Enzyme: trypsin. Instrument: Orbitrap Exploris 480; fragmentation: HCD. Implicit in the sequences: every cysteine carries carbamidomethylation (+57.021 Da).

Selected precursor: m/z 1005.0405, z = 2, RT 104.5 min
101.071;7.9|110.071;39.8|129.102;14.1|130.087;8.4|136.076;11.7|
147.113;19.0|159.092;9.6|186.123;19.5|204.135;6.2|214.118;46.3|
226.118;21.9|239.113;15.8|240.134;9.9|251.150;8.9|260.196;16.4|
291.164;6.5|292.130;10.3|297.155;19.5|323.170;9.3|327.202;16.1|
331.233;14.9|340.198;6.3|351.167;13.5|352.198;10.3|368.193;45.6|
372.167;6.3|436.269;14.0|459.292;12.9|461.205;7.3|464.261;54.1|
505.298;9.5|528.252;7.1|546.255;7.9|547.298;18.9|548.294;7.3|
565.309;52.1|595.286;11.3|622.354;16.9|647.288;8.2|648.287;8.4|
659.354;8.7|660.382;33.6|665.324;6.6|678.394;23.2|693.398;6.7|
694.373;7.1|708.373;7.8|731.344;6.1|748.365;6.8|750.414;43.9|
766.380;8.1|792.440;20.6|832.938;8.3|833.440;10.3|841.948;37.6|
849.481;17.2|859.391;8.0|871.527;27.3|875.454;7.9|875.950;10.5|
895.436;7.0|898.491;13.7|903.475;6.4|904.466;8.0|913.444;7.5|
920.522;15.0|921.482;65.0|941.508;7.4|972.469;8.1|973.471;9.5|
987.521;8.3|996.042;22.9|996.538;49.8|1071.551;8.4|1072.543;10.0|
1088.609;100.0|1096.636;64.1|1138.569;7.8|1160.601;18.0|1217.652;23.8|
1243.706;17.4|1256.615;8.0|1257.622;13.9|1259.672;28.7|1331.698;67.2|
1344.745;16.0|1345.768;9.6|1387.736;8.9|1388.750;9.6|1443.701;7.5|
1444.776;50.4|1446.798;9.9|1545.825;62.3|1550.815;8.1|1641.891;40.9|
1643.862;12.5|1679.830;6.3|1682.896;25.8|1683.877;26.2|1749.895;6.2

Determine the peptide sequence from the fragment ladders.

The precursor at m/z 1005.0405, charge 2+, has a neutral mass of 2008.066 Da.

y series read C-terminus first; origin at water plus a proton (19.018):
y1 147.113: +128.095 = K
y2 260.196: +113.083 = L/I
y3 331.233: +71.037 = A
y4 459.292: +128.059 = Q
y5 622.354: +163.062 = Y
y6 693.398: +71.044 = A
y7 750.414: +57.016 = G
y8 849.481: +99.067 = V
y9 920.522: +71.041 = A
y11 1088.609: +168.087 = possibly A + P (order not shown)
y12 1217.652: +129.043 = E
y13 1331.698: +114.046 = N
y14 1444.776: +113.078 = L/I
y15 1545.825: +101.049 = T
y16 1682.896: +137.071 = H
From: last y ion; to: whole peptide (MH+); difference: 326.18 = residues left unassigned

b series, N-terminal end first, starting from the mass of a proton (1.007):
b2 214.118: +213.111 = possibly G + R, or N + V (order not shown)
b3 327.202: +113.084 = L/I
b4 464.261: +137.059 = H
b5 565.309: +101.048 = T
b6 678.394: +113.085 = L/I
b7 792.440: +114.046 = N
b8 921.482: +129.042 = E
b? 1160.601: +239.119 = residues left unassigned
b? 1259.672: +99.071 = V
b? 1387.736: +128.064 = possibly Q, or A + G (order not shown)
b? 1550.815: +163.079 = Y
b? 1749.895: +199.080 = possibly A + Q (order not shown)
Gap between the last b ion and the whole peptide (MH+, less water): 241.17 = possibly K + L/I (order not shown)

These singly charged ions give only part of the sequence: {213.111}LHTLNE{168.087}AVGAYQALK. L stands for leucine or isoleucine, which have the same mass.

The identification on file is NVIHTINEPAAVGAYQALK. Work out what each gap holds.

213.111 = NV (calculated 213.111)
168.087 = PA (calculated 168.090)
Calculated mass 2008.074 Da; observed 2008.066 Da.

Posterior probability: 99%
Peak labels:
147.113,y1
260.196,y2
331.233,y3
459.292,y4
622.354,y5
693.398,y6
750.414,y7
849.481,y8
920.522,y9
1088.609,y11
1217.652,y12
1331.698,y13
1444.776,y14
1545.825,y15
1682.896,y16
841.948,y16(2+)
898.491,y17(2+)
214.118,b2
327.202,b3
464.261,b4
565.309,b5
678.394,b6
792.440,b7
921.482,b8
1160.601,b11
1259.672,b12
1387.736,b14
694.373,b14(2+)
1550.815,b15
1749.895,b17
875.454,b17(2+)
129.102,y1-H2O
130.087,y1-NH3
832.938,y16-H2O(2+)
833.440,y16-NH3(2+)
547.298,b5-H2O
660.382,b6-H2O
903.475,b8-H2O
1071.551,b10-H2O
1072.543,b10-NH3
186.123,a2
436.269,a4
996.042,p-H2O(2+)
996.538,p-NH3(2+)
239.113,internal-HT
240.134,internal-PAA
251.150,internal-IH
292.130,internal-YQ
352.198,internal-IHT
101.071,imm. Q
110.071,imm. H
136.076,imm. Y
875.950,b17(2+) isotope
1388.750,b14 isotope